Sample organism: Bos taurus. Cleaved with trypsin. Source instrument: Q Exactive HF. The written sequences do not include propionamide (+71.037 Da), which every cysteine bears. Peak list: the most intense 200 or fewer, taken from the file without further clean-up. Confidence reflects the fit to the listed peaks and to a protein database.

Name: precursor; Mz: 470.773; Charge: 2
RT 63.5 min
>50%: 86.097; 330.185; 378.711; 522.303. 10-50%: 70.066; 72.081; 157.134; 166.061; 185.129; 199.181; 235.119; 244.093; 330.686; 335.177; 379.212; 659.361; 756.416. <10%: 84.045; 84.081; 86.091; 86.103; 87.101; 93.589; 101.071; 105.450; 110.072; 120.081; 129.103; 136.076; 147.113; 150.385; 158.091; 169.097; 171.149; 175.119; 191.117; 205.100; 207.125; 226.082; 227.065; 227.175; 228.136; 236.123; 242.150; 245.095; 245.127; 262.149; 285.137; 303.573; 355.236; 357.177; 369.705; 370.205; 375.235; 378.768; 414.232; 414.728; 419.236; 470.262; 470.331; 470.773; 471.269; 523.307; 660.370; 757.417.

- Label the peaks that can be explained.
  378.711 y(6)^2; 330.185 y(5)^2; 86.097 immonium L/I; 522.303 y(4); 235.119 PH internal; 379.212 y(6)^2 isotope; 70.066 immonium P; 157.134 a(2); 756.416 y(6); 330.686 y(5)^2 isotope; 659.361 y(5); 185.129 b(2); 369.705 y(6)-H2O^2; 523.307 y(4) isotope; 110.072 immonium H; 375.235 y(3); 207.125 PH-CO internal; 120.081 immonium F; 414.232 y(7)^2; 757.417 y(6) isotope; 175.119 y(1); 660.370 y(5) isotope; 470.773 precursor^2; 370.205 y(6)-H2O^2 isotope; 262.149 y(2); 87.101 immonium L/I isotope; 169.097 AP internal; 419.236 b(4); 285.137 HF internal; 236.123 PH internal isotope; 158.091 y(1)-NH3; 245.127 y(2)-NH3

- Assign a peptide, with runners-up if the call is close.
  LAPHFLSR
Confidence in the match: 99%

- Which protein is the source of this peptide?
  medium-chain acyl-CoA ligase (ACSM2B, A0AAA9T6J3), residues 512 to 519; the same sequence is also encoded elsewhere (other genes: 1).

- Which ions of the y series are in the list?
  y1, y2, y3, y4, y5, y6 and y7.

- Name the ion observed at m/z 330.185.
  You are looking at y(5)^2 at m/z 330.185, which corresponds to the last 5 residues (HFLSR), charge 2+.